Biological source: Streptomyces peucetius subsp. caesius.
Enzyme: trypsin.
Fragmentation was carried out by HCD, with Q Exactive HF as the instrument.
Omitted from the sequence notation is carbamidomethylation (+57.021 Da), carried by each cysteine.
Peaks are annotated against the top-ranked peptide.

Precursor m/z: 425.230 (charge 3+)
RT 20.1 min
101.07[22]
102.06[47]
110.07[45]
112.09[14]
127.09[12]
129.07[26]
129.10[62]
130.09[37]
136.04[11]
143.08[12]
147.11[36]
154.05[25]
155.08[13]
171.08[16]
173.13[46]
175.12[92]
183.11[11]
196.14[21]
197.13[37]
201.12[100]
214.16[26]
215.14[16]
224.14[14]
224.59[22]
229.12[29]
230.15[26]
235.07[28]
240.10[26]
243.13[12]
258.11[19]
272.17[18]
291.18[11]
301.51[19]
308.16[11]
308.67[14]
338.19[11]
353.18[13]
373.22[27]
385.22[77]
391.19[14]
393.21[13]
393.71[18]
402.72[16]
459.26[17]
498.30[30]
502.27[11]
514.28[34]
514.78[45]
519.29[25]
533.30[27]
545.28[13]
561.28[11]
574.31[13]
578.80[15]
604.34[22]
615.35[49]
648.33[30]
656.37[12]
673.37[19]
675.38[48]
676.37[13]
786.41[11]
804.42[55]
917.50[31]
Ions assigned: 147.11: y_1; 533.30: y_4; 604.34: y_5; 675.38: y_6; 338.19: y_6++; 804.42: y_7; 402.72: y_7++; 917.50: y_8; 459.26: y_8++; 229.12: b_2; 129.10: y_1-H2O; 130.09: y_1-NH3; 786.41: y_7-H2O; 393.71: y_7-H2O++; 514.28: y_9-H2O++; 514.78: y_9-NH3++; 578.80: y_10-H2O++; 201.12: a_2; 101.07: imm. Q; 102.06: imm. E; 112.09: imm. R-NH3
Ranked matches:
* VEQLEAARTEK, probability 0.99
Mods: none | Explained intensity: 41% | Cleavages seen: 7 of 10 | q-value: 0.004 | From protein: Aminotransferase (OGH68_21660, A0ABY6IA23) | Position in protein: 163-173 | Neutral mass: 1272.668 Da | Peptide ends: one end was not made by the enzyme | Order not fixed by the main ion series: V1-E2, R8-E10